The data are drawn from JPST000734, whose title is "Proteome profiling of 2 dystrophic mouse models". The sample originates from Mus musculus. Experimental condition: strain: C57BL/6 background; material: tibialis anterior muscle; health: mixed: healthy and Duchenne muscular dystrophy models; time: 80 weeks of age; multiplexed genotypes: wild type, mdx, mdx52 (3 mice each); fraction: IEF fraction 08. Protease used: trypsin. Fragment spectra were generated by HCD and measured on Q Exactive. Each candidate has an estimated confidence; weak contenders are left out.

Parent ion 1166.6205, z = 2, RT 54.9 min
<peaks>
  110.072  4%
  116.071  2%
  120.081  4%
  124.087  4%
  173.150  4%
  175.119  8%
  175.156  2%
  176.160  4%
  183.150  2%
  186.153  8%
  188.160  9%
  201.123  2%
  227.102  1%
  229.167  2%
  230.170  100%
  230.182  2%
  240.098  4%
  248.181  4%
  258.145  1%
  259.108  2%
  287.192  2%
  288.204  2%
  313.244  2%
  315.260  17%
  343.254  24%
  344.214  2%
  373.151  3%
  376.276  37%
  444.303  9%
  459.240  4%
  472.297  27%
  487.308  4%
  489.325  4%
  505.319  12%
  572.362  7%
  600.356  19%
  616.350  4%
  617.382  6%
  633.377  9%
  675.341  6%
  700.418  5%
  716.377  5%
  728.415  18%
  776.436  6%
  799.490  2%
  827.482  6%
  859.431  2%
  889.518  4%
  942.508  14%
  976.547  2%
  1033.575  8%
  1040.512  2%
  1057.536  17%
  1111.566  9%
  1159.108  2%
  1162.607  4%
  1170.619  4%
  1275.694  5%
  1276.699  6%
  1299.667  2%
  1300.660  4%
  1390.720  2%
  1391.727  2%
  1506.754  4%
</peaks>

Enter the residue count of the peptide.
The peptide is 16 residues long.

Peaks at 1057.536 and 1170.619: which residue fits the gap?
The two peaks differ by 113.083; this matches leucine or isoleucine (L/I), residue mass 113.084.

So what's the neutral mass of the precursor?
Evaluating 2 × (m/z − 1.00728) gives 2331.226 Da.

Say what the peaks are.
376.28 = y1 +K(+229.16) | 505.32 = y2 +E | 633.38 = y3 +Q | 776.44 = y4 +E(+14.02) | 889.52 = y5 +L | 976.55 = y6 +S | 1033.58 = y7 +G | 1162.61 = y8 +E | 1275.69 = y9 +L | 1390.72 = y10 +D | 343.25 = b1 +(+229.16)-L | 472.30 = b2 +E | 600.36 = b3 +Q | 728.42 = b4 +Q | 827.48 = b5 +V | 942.51 = b6 +D | 1057.54 = b7 +D | 1170.62 = b8 +L | 1299.67 = b9 +E | 487.31 = y2-H2O | 616.35 = y3-NH3 | 1040.51 = b7-NH3 | 315.26 = a1 | 444.30 = a2 | 572.36 = a3 | 700.42 = a4 | 799.49 = a5 | 201.12 = internal SL | 258.15 = internal GSL | 230.17 = tag ion | 1276.70 = y9 isotope | 1391.73 = y10 isotope

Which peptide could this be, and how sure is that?
(+229.16)-LEQQVDDLEGSLE(+14.02)QEK(+229.16) (90%)

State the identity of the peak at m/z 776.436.
Ion: y4. m/z: 776.436. Corresponds to the last 4 residues (EQEK), charge 1+.

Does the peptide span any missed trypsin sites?
None were missed.

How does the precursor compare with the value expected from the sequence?
Taking 1166.6178 as the calculated m/z, the error equals +2.3 ppm.